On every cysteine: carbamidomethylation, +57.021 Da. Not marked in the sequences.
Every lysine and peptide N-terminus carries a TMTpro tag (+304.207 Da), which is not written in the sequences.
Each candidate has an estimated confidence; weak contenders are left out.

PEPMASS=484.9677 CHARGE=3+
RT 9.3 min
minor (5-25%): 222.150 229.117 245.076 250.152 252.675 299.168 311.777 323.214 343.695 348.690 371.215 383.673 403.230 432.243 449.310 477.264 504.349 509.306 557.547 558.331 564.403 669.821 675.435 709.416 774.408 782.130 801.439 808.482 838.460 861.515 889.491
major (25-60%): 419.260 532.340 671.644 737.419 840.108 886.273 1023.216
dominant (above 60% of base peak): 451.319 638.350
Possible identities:
* NILDELK	0.50
* NILDEIK	0.50
Leucine and isoleucine cannot be told apart here.
Observed mass: 1451.881 Da
Fragment ions (first sequence):
451.319 y1
564.403 y2
808.482 y4
419.260 b1
532.340 b2
889.491 b5
675.435 y3-18
509.306 y6-17^2+
504.349 a2

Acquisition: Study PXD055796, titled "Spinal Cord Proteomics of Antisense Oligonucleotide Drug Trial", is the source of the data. The sample was sourced from Homo sapiens. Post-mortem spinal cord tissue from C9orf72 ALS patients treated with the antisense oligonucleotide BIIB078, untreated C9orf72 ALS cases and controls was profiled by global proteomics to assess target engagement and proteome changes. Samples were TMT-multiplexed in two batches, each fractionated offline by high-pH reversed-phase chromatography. Sample conditions: run type: fraction series; material: spinal cord tissue; extract: high-pH reversed-phase peptide fraction; fraction: 87. Cleavage enzyme: trypsin. The measurements used Orbitrap Astral as the mass spectrometer and HCD for fragmentation.